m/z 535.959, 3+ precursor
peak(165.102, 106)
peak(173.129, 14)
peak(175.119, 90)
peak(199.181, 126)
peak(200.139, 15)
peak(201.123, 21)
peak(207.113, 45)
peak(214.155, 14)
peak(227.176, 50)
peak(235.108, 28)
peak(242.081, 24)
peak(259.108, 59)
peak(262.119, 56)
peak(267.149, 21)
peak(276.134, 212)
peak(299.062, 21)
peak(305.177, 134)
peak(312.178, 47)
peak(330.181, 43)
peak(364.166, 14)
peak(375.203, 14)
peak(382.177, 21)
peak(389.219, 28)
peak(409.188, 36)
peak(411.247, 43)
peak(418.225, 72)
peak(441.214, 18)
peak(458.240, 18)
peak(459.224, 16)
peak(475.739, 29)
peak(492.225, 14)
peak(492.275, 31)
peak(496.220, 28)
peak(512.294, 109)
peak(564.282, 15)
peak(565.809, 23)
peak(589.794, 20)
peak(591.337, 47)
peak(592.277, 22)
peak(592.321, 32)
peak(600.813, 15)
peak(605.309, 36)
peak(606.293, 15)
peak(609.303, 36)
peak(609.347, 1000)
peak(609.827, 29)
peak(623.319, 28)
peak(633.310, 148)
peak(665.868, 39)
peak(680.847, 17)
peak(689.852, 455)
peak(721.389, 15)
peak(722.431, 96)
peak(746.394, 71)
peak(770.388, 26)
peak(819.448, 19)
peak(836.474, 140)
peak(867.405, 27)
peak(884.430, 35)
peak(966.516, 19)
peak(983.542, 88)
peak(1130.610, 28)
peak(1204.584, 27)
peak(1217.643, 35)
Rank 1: FQISFFNLPTVHR
Estimated probability: 90%
Modifications: none; Matched intensity: 67%; Cleavages seen: 11 of 12; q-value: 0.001; Protein: DNA replication licensing factor MCM6 (MCM6, P53091)
Explained peaks: y1 (175.119) | y2 (312.178) | y3 (411.247) | y4 (512.294) | y5 (609.347) | y5^2 (305.177) | y6 (722.431) | y7 (836.474) | y8 (983.542) | y8^2 (492.275) | y9 (1130.610) | y9^2 (565.809) | y10 (1217.643) | y11^2 (665.868) | b2 (276.134) | b3 (389.219) | b5 (623.319) | b6 (770.388) | b7 (884.430) | y5-18 (591.337) | y5-17 (592.321) | y7-17 (819.448) | y8-17 (966.516) | y10-17^2 (600.813) | y12-17^2 (721.389) | b2-17 (259.108) | b4-18 (458.240) | b4-17 (459.224) | b5-18 (605.309) | b5-17 (606.293) | b7-17 (867.405) | int IS-28 (173.129) | int IS (201.123) | int SF-28 (207.113) | int SF (235.108) | int FN (262.119) | int SFF-18 (364.166) | int FNL (375.203) | int SFF (382.177) | int FFN (409.188) | int SFFN (496.220)

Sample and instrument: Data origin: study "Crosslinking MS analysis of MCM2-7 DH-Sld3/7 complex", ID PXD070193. Derived from Saccharomyces cerevisiae. Proteolysis: trypsin. The instrument was Orbitrap Fusion Lumos.